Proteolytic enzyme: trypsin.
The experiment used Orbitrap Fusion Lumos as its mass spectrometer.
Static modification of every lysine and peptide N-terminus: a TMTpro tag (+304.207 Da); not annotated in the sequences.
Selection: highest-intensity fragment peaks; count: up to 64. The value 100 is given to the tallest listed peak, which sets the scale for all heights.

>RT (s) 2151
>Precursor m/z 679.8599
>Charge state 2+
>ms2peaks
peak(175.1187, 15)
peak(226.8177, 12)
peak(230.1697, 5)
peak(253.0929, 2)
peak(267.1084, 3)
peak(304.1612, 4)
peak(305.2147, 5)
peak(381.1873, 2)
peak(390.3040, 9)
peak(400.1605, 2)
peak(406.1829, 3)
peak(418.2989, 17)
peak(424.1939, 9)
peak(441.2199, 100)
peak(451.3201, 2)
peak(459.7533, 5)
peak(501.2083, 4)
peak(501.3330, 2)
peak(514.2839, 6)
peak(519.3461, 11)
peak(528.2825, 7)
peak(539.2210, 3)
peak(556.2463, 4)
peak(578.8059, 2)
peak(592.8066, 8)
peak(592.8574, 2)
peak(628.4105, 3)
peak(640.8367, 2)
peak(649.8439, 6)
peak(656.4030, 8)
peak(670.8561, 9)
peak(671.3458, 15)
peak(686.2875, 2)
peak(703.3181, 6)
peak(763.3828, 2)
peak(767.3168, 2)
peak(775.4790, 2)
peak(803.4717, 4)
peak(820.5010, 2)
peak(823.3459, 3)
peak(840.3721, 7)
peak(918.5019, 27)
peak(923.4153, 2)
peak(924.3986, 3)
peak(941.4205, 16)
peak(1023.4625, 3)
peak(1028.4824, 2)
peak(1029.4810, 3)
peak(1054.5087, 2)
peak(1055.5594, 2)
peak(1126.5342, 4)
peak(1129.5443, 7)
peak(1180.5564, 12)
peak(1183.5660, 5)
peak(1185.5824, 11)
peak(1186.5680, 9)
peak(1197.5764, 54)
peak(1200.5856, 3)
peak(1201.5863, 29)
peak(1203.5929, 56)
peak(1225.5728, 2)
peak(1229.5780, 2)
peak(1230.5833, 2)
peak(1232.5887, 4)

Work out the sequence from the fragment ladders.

The neutral mass of the precursor (m/z 679.8599, 2+) is 1357.705 Da.

From a start of water plus a proton (19.018), the y ions read from the C-terminal end:
y1 175.1187: +156.1009 = R
y2 304.1612: +129.0425 = E
y3 441.2199: +137.0587 = H
y4 556.2463: +115.0264 = D
y5 703.3181: +147.0718 = F
y6 840.3721: +137.0540 = H
y7 941.4205: +101.0484 = T
From the last y ion to the intact peptide (MH+): 417.29 = L/I with the terminal +304.21

b ladder (N-terminus first), start = proton (1.007):
b1 418.2989: +417.2916 = L/I with the terminal +304.21
b2 519.3461: +101.0472 = T
b3 656.4030: +137.0569 = H
b4 803.4717: +147.0687 = F
b5 918.5019: +115.0302 = D
b6 1055.5594: +137.0575 = H
Last b ion to MH+ minus water: 285.14 = a gap that could be E + R, or V + W

Spectrum assigned to ITHFDHER (calc. 1357.706 Da). The masses do not tell L from I, so that choice is not read from the ladders.

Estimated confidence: firm
Peak annotations: 175.1187 is y1, 253.0929 is internal-DH, 267.1084 is internal-HE, 304.1612 is y2, 305.2147 is whole tag, 390.3040 is a1, 400.1605 is internal-HFD, 418.2989 is b1, 424.1939 is y3-17, 441.2199 is y3, 459.7533 is b5^2+, 501.2083 is internal-THFD, 501.3330 is b2-18, 519.3461 is b2, 528.2825 is b6^2+, 539.2210 is y4-17, 556.2463 is y4, 592.8066 is b7^2+, 628.4105 is a3, 656.4030 is b3, 670.8561 is precursor-18^2+, 671.3458 is precursor-17^2+, 686.2875 is y5-17, 703.3181 is y5, 775.4790 is a4, 803.4717 is b4, 823.3459 is y6-17, 840.3721 is y6, 918.5019 is b5, 923.4153 is y7-18, 924.3986 is y7-17, 941.4205 is y7, 1055.5594 is b6